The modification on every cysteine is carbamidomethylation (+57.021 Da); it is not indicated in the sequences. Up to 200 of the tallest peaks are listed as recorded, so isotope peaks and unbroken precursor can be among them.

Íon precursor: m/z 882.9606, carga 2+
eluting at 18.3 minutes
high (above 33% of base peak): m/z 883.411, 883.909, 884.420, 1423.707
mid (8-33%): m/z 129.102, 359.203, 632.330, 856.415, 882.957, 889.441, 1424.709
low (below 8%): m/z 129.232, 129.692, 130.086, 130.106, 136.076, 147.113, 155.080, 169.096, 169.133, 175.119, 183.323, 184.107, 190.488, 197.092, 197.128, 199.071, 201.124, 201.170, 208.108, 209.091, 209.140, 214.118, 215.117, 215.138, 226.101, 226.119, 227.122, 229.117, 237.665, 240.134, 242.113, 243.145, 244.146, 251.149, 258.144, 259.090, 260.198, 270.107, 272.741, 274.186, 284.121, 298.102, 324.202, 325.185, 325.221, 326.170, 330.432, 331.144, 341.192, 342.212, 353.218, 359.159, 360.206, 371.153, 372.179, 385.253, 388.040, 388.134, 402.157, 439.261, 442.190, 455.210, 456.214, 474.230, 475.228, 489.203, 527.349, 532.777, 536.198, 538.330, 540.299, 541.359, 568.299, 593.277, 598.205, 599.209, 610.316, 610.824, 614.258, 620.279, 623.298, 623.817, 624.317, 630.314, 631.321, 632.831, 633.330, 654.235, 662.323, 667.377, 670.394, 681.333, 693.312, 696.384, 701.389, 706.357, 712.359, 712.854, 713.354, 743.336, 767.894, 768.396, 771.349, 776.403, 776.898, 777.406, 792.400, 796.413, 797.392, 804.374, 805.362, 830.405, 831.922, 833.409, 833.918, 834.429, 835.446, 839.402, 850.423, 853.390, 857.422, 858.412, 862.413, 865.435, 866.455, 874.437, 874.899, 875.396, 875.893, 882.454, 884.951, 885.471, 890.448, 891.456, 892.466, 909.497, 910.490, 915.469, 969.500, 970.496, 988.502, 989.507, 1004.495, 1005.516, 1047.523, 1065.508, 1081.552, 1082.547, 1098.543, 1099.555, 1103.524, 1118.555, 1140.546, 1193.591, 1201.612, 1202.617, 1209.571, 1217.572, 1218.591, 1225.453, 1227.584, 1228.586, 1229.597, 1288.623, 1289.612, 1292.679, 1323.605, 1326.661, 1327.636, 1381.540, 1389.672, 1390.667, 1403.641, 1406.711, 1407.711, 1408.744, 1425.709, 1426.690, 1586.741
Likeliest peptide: VNKPVEELPEGVDPSR
Confidence: 99%
Modifications: none
Elemental formula: C76H125N21O27
Precursor error: +0.7 ppm
Intensity explained: 39%
Protein: Villin-1 (VIL1, P09327)
Protein positions: 773-788
Organism: Homo sapiens
Neutral mass: 1763.907 Da
Annotated peaks: internal PV-CO at 169.133 | y1 at 175.119 | b2-NH3 at 197.092 | internal PV at 197.128 | internal VE-CO at 201.124 | b2 at 214.118 | internal VE at 229.117 | internal NK at 243.145 | internal NK M+1 at 244.146 | internal EE at 259.090 | internal PEG at 284.121 | b3-H2O at 324.202 | b3-NH3 at 325.185 | internal KPV at 325.221 | internal PVE at 326.170 | y3-H2O at 341.192 | b3 at 342.212 | y3 at 359.203 | y3 M+1 at 360.206 | internal EEL at 372.179 | b4 at 439.261 | internal PVEE at 455.210 | internal PVEE M+1 at 456.214 | y4 at 474.230 | y4 M+1 at 475.228 | b5 at 538.330 | b10^2+ at 568.299 | y6 at 630.314 | y6 M+1 at 631.321 | b6 at 667.377 | y13^2+ at 712.359 | y14-NH3^2+ at 767.894 | y14^2+ at 776.403 | y14^2+ M+1 at 776.898 | y14^2+ M+2 at 777.406 | b7 at 796.413 | y8 at 856.415 | y8 M+1 at 857.422 | precursor-NH3^2+ at 874.437 | precursor^2+ at 882.957 | b8 at 909.497 | y9 at 969.500 | y9 M+1 at 970.496 | y10 at 1098.543 | y10 M+1 at 1099.555 | y11-H2O at 1209.571 | y11 at 1227.584 | y11 M+1 at 1228.586 | y11 M+2 at 1229.597 | y12 at 1326.661 | b13-NH3 at 1389.672 | b13 at 1406.711 | b13 M+1 at 1407.711 | y13 at 1423.707 | y13 M+1 at 1424.709 | y13 M+2 at 1425.709

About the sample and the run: The sample was sourced from Homo sapiens. Experimental condition: run type: fraction series; strain: Hep3B; material: cells; health: hepatocellular carcinoma; method: Q Exactive, data-dependent LC-MS/MS; fraction: fraction 21. Fragmentation mode: HCD.